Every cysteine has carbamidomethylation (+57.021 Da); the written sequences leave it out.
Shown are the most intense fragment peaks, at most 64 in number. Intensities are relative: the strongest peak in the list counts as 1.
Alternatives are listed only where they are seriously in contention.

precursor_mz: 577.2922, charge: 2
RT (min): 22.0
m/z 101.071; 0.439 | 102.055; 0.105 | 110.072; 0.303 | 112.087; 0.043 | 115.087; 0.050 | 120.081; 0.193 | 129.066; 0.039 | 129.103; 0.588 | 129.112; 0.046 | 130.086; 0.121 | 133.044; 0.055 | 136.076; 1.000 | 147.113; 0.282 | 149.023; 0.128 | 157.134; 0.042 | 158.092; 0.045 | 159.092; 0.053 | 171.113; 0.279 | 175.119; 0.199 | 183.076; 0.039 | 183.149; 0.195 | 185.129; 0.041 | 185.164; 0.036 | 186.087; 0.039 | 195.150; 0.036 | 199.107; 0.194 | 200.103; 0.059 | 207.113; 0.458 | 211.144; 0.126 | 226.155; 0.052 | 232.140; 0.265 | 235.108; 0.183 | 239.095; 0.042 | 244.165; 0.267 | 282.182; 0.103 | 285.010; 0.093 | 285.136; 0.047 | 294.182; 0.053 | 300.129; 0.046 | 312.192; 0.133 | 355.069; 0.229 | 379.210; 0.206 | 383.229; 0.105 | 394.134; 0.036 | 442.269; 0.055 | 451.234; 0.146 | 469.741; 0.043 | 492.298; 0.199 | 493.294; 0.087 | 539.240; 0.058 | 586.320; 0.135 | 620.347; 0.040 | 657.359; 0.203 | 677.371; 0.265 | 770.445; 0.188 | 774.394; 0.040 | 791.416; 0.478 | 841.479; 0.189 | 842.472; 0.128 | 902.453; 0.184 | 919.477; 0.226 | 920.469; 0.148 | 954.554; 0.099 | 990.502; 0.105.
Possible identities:
1. YAQNGQLFGR 99%
Mods: none; Formula: C51H76N16O15; Calculated monoisotopic mass: 1152.5676 Da; Matched intensity: 47%; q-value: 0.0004; Protein match: Probable helicase with zinc finger domain (HELZ, P42694); Order taken from the database: none
Peak assignments:
m/z 136.076: immonium Y
m/z 791.416: y7
m/z 207.113: a2
m/z 101.071: immonium Q
m/z 677.371: y6
m/z 232.140: y2
m/z 919.477: y8
m/z 379.210: y3
m/z 175.119: y1
m/z 492.298: y4
m/z 120.081: immonium F
m/z 902.453: y8-NH3
m/z 235.108: b2
m/z 990.502: y9
m/z 200.103: internal AQ
m/z 300.129: internal QNG
m/z 158.092: y1-NH3
m/z 112.087: immonium R-NH3
m/z 774.394: y7-NH3
m/z 620.347: y5
m/z 186.087: internal GQ
Another precursor seems to contribute: TPLALAGSPTPK (2+, m/z 576.84): y1 147.113, b2 199.107, y2 244.165, b3 312.192, b4 383.229, y4 442.269, y6 586.320, y7 657.359, y8 770.445, y9 841.479

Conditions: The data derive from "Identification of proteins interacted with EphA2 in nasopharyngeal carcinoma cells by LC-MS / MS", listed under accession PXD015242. organism=Homo sapiens. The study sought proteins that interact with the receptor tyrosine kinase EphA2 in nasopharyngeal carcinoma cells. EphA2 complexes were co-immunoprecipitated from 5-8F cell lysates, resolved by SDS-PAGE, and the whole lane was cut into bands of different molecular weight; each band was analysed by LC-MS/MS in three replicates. Conditions of this sample: strain: 5-8F nasopharyngeal carcinoma cell line; material: cell lysate; health: nasopharyngeal carcinoma; extract: anti-EphA2 co-immunoprecipitate, SDS-PAGE in-gel tryptic digest. Proteins were subjected to digestion with trypsin. Instrument = Q Exactive; fragmentation = HCD.